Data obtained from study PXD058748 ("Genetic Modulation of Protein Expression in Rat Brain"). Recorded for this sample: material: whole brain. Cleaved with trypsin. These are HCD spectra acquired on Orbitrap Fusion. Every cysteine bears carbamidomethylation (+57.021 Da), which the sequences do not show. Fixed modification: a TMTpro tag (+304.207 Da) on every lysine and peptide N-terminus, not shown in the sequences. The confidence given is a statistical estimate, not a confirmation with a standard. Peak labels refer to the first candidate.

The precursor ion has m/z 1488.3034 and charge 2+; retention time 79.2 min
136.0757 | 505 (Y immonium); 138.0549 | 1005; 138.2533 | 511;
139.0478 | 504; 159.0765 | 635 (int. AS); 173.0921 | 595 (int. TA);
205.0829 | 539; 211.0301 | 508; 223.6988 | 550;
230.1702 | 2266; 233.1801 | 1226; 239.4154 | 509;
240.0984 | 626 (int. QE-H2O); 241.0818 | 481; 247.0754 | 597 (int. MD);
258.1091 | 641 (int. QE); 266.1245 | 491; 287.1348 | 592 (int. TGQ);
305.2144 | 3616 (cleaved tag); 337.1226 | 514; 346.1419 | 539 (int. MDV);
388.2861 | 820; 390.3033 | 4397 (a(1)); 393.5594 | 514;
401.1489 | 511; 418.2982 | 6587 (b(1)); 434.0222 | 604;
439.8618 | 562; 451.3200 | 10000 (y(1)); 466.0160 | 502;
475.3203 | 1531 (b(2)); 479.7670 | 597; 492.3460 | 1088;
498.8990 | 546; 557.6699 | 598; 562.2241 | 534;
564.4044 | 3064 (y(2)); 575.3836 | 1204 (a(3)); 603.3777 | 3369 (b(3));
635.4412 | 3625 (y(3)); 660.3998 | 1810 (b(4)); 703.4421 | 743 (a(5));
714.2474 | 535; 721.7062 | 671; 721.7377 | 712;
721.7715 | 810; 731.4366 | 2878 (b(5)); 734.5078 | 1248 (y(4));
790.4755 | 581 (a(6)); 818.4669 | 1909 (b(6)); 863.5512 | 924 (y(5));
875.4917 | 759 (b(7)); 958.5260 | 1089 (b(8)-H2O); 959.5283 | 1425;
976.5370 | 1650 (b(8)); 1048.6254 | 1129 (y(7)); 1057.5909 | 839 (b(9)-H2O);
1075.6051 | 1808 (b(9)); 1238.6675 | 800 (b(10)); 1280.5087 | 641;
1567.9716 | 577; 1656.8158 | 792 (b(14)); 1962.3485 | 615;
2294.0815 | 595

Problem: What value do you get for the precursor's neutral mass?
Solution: By the relation M = (m/z − 1.00728) × 2, M is 2974.592 Da.

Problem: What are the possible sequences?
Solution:
  IGQGASGTVYTAMDVATGQEVAIK | 0.99

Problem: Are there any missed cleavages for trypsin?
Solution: No site was missed.